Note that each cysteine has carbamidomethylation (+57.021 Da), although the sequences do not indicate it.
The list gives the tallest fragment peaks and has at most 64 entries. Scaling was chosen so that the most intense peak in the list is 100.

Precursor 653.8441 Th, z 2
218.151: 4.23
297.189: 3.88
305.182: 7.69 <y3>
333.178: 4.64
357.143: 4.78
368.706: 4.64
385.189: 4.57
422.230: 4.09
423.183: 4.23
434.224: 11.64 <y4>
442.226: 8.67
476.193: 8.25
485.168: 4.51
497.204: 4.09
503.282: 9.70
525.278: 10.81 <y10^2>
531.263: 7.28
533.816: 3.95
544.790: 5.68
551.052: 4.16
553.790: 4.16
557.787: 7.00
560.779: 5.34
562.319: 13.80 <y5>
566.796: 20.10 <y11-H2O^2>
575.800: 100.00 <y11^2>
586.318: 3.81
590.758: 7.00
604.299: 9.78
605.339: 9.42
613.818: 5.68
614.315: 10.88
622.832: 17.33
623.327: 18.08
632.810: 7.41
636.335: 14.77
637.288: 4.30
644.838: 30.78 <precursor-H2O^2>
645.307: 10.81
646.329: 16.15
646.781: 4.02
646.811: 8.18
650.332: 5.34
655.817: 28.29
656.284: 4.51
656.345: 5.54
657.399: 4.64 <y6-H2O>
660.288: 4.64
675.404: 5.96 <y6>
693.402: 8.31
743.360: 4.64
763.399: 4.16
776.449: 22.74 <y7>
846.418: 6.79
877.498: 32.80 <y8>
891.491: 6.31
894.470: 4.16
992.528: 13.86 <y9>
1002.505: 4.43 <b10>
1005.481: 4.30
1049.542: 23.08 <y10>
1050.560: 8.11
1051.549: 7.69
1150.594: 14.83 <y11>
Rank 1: GVTGDTTIKEGTK
Estimated probability: 0.99
Mods: none | Calculated monoisotopic mass: 1305.6776 Da | Precursor mass error: -3.0 ppm | Explained intensity: 47% | Bonds covered: 9 of 12 | Neutral mass: 1305.674 Da | Residues the ladder does not order: G1-V2, G11-K13

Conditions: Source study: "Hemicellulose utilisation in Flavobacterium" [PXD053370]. The origin of the sample is Flavobacterium sp. F52. Sample details: material: whole cells; medium: minimal A medium with glucose. Proteins were proteolysed with trypsin. Tandem mass spectra were obtained on Orbitrap Fusion.